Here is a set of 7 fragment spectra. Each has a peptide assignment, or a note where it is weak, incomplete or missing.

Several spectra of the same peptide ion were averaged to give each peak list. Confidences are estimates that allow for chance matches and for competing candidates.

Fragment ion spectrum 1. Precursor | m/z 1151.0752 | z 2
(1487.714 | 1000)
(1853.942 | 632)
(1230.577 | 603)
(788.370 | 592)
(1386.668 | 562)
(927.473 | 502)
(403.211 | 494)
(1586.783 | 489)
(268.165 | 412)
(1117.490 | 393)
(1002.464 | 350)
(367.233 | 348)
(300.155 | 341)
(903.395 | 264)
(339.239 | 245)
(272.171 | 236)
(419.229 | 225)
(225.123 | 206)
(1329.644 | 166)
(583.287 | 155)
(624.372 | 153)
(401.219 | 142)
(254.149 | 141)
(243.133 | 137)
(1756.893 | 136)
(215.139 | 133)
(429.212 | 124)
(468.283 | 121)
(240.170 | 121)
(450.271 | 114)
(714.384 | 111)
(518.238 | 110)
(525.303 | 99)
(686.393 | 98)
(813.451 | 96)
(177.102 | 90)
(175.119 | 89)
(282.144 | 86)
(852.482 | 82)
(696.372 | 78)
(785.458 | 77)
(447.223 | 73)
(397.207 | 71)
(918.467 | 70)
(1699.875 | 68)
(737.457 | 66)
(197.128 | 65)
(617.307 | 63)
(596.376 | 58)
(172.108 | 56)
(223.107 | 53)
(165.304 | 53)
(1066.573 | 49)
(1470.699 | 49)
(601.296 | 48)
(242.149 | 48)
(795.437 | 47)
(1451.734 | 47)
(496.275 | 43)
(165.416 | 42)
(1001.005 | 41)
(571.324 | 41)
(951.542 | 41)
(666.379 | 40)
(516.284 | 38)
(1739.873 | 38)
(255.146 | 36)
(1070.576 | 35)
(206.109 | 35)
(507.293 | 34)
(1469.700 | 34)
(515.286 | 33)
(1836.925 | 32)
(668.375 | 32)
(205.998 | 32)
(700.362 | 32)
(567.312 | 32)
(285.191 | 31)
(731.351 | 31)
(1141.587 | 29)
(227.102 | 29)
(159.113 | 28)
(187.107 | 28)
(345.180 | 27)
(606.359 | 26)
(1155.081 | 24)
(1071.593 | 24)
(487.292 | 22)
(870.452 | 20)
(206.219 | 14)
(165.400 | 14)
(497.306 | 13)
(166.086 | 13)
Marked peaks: 175.119 [y1 +R] | 272.171 [y2 +P] | 403.211 [y3 +M] | 518.238 [y4 +D] | 617.307 [y5 +V] | 243.133 [b2 +EL] | 300.155 [b3 +G] | 447.223 [b4 +F] | 601.296 [b6 +PG] | 714.384 [b7 +L] | 813.451 [b8 +V] | 255.146 [y2-NH3] | 1470.699 [y14-H2O] | 1739.873 [y17-H2O] | 1836.925 [y18-H2O] | 225.123 [b2-H2O] | 282.144 [b3-H2O] | 429.212 [b4-H2O] | 583.287 [b6-H2O] | 696.372 [b7-H2O] | 795.437 [b8-H2O] | 215.139 [a2] | 419.229 [a4] | 686.393 [a7] | 785.458 [a8] | 268.165 [int(PGL)] | 367.233 [int(PGLV)] | 468.283 [int(PGLVT)] | 525.303 [int(PGLVTG)]
Putative IDs:
1) ELGFPGLVTGVLDVDGN(deam)VDMPR: very high
Share of listed intensity explained: 33%
Taxon: Escherichia coli

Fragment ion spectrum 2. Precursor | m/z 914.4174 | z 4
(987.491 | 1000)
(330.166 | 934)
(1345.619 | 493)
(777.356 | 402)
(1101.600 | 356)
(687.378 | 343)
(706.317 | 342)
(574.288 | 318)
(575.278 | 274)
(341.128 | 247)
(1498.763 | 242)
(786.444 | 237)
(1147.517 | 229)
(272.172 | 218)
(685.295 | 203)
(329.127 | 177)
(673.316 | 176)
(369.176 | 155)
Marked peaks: 575.278 [y5] | 706.317 [y6 +M] | 777.356 [y7 +A] | 987.491 [y9 +PL] | 1147.517 [y10 +C(cam)] | 1345.619 [y12 +PT] | 673.316 [y12++] | 369.176 [b4-H2O] | 685.295 [b7-H2O]
Putative IDs:
1) ESGLMNAVTPQRENSMAC(cam)VSFPTC(cam)PLAMAEAER: low

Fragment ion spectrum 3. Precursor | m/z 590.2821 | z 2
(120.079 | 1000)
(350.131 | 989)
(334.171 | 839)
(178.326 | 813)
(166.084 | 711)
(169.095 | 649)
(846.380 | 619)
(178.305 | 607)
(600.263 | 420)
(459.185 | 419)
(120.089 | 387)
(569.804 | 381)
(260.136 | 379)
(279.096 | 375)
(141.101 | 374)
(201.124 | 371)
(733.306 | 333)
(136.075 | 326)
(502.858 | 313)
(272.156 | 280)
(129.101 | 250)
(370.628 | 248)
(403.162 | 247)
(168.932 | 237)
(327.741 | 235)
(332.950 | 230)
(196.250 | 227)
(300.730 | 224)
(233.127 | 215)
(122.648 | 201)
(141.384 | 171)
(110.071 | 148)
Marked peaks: 166.084 [y1 +F] | 334.171 [y3 +PA] | 733.306 [b6] | 846.380 [b7 +I] | 600.263 [b5-H2O] | 120.079 [imm. F] | 136.075 [imm. Y]
Putative IDs:
1) EPDYLDIPAF: high
Share of listed intensity explained: 32%
Taxon: Escherichia coli

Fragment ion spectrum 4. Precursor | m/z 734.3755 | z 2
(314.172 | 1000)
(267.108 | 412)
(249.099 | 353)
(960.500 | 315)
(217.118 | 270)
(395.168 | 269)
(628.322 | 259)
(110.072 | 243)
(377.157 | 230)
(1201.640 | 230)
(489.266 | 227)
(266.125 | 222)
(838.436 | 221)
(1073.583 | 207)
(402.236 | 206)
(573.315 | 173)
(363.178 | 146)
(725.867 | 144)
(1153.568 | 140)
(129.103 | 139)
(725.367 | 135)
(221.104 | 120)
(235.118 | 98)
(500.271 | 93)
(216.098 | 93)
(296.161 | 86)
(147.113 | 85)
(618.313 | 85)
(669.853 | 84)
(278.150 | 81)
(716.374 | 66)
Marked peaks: 147.113 [y1 +K] | 402.236 [y4 +PSA] | 489.266 [y5 +S] | 618.313 [y6 +E] | 960.500 [y9 +TQL] | 1073.583 [y10 +I] | 1201.640 [y11 +Q] | 669.853 [y12++ +H] | 267.108 [b2 +EH] | 395.168 [b3 +Q] | 129.103 [y1-H2O] | 249.099 [b2-H2O] | 377.157 [b3-H2O] | 725.367 [parent-H2O++] | 725.867 [parent-NH3++] | 266.125 [int(HQ)] | 110.072 [imm. H]
Putative IDs:
1) EHQITQLESPSAK: very high
Share of listed intensity explained: 56%

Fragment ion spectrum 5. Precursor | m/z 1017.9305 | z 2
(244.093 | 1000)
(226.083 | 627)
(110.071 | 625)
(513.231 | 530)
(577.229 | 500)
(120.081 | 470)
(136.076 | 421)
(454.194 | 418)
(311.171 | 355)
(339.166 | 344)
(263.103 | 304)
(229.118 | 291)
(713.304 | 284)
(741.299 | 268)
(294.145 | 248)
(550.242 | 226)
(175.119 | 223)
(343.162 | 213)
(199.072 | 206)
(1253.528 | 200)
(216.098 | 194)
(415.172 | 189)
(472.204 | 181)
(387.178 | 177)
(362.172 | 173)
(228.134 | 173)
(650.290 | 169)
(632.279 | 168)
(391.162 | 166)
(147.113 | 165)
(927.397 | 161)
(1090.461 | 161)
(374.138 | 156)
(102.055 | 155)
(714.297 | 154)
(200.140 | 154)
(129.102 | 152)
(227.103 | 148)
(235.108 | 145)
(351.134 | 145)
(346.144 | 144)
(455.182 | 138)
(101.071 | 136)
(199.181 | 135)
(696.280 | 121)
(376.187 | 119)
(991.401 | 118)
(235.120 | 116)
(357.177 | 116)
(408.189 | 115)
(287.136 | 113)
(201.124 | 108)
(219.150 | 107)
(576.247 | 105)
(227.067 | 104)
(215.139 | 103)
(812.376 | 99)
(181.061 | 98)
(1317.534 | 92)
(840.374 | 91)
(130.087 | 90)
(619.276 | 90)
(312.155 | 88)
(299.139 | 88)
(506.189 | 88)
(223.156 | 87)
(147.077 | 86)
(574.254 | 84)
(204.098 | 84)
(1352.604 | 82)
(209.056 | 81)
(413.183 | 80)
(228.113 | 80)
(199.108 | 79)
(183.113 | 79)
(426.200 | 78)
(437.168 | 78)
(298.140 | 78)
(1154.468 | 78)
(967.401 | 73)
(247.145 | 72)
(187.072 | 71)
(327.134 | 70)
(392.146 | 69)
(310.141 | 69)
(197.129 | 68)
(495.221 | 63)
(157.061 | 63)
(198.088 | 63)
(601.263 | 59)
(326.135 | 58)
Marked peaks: 147.077 [y1 +Q] | 204.098 [y2 +G] | 351.134 [y3 +M(ox)] | 577.229 [y5 +PE] | 991.401 [y9] | 1154.468 [y10 +Y] | 1317.534 [y11 +Y] | 244.093 [b2 +EN] | 357.177 [b3 +I] | 472.204 [b4 +D] | 619.276 [b5 +F] | 187.072 [y2-NH3] | 287.136 [y3-CH4SO] | 513.231 [y5-CH4SO] | 650.290 [y6-CH4SO] | 696.280 [y6-H2O] | 927.397 [y9-CH4SO] | 1090.461 [y10-CH4SO] | 1253.528 [y11-CH4SO] | 1352.604 [y12-CH4SO] | 226.083 [b2-H2O] | 227.067 [b2-NH3] | 339.166 [b3-H2O] | 454.194 [b4-H2O] | 455.182 [b4-NH3] | 601.263 [b5-H2O] | 102.055 [a1] | 216.098 [a2] | 199.108 [int(PE-CO)] | 200.140 [int(NI-CO)] | 201.124 [int(ID-CO)] | 219.150 [int(FV-CO)] | 227.103 [int(PE)] | 228.134 [int(NI)] | 229.118 [int(ID)] | 235.108 [int(DF-CO)] | 235.120 [int(HP)] | 247.145 [int(FV)] | 263.103 [int(DF)] | 299.139 [int(YY-CO)] | 327.134 [int(YY)] | 343.162 [int(NID)] | 362.172 [int(DFV)] | 374.138 [int(PEM(ox))] | 376.187 [int(IDF)] | 415.172 [int(GGYH)] | 426.200 [int(VYY)] | 101.071 [imm. Q] | 110.071 [imm. H] | 120.081 [imm. F] | 136.076 [imm. Y]
Putative IDs:
1) ENIDFVYYGGYHPEM(ox)GQ: very high
Share of listed intensity explained: 67%
Taxon: Escherichia coli

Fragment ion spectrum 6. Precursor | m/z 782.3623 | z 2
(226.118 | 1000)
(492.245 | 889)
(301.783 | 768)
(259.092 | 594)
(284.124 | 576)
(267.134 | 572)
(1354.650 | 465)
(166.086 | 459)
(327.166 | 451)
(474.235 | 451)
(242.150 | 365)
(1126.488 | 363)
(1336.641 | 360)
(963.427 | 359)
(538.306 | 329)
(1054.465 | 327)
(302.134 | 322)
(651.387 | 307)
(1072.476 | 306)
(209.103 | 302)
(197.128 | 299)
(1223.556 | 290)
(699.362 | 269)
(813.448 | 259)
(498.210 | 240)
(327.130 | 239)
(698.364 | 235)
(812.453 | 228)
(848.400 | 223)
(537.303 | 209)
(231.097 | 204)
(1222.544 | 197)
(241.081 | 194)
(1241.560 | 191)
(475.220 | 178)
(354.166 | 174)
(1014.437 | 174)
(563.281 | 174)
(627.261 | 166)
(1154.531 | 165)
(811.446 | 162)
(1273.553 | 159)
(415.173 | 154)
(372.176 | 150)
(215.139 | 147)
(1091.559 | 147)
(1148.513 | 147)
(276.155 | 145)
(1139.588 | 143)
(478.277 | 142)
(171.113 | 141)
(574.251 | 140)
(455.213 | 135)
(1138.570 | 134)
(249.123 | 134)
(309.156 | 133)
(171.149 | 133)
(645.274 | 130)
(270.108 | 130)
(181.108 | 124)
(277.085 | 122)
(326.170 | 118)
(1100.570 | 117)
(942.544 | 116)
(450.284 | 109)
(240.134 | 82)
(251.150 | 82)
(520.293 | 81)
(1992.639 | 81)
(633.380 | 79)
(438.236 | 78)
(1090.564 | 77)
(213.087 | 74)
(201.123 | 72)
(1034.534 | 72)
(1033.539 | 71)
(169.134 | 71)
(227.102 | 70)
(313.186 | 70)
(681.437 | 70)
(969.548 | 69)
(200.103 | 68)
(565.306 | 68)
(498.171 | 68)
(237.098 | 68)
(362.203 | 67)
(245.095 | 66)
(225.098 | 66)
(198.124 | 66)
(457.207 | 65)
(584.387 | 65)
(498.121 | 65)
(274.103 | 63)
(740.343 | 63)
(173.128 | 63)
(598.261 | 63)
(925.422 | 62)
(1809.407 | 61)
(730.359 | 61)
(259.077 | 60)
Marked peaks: 166.086 [y1 +F] | 267.134 [y2 +T] | 492.245 [y4 +PQ] | 563.281 [y5 +A] | 259.092 [b2 +EE] | 372.176 [b3 +I] | 645.274 [b6 +TDG] | 1072.476 [b10] | 249.123 [y2-H2O] | 474.235 [y4-H2O] | 475.220 [y4-NH3] | 241.081 [b2-H2O] | 354.166 [b3-H2O] | 455.213 [b4-H2O] | 627.261 [b6-H2O] | 740.343 [b7-H2O] | 1054.465 [b10-H2O] | 231.097 [a2] | 274.103 [int(TDG)] | 309.156 [int(PQT-H2O)] | 327.166 [int(PQT)]
Putative IDs:
1) EEITDGLENAPQTF: very high
Share of listed intensity explained: 30%
Taxon: Escherichia coli

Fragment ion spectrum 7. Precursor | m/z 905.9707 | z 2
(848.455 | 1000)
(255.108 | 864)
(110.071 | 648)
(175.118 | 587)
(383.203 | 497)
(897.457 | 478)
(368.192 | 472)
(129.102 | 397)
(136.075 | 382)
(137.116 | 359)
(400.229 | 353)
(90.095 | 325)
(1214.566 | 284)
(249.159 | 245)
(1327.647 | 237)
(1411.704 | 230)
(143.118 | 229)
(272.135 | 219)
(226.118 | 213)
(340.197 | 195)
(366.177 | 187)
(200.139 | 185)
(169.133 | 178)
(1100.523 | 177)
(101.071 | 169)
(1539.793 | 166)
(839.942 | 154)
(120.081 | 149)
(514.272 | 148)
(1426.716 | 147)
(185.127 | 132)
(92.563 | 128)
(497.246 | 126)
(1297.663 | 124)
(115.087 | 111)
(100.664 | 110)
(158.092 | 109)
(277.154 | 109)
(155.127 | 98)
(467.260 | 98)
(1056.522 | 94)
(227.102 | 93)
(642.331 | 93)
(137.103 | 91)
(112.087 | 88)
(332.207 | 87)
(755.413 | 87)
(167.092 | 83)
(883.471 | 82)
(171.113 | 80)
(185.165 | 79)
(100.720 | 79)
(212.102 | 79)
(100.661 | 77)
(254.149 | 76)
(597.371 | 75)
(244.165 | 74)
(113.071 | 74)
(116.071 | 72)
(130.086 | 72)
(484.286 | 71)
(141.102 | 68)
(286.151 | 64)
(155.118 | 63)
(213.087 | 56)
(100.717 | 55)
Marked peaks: 175.118 [y1 +R] | 400.229 [y3 +PQ] | 514.272 [y4 +N] | 642.331 [y5 +Q] | 755.413 [y6 +L] | 883.471 [y7 +Q] | 1100.523 [y9 +NC] | 1214.566 [y10 +N] | 1327.647 [y11 +L] | 1426.716 [y12 +V] | 1539.793 [y13 +I] | 848.455 [y14++ +R] | 272.135 [b2 +DR] | 484.286 [b4 +IV] | 597.371 [b5 +L] | 1056.522 [b9] | 1297.663 [b11 +LQ] | 1411.704 [b12 +N] | 158.092 [y1-NH3] | 286.151 [y2-NH3] | 383.203 [y3-NH3] | 497.246 [y4-NH3] | 839.942 [y14-NH3++] | 255.108 [b2-NH3] | 368.192 [b3-NH3] | 467.260 [b4-NH3] | 897.457 [parent-NH3++] | 212.102 [int(NP)] | 226.118 [int(PQ)] | 101.071 [imm. Q] | 112.087 [imm. R-NH3]
Putative IDs:
1) DRIVLNNCQLQNPQR: very high
Share of listed intensity explained: 58%
Taxon: Escherichia coli

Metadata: The sample is from Escherichia coli. Tandem mass spectra were obtained by HCD.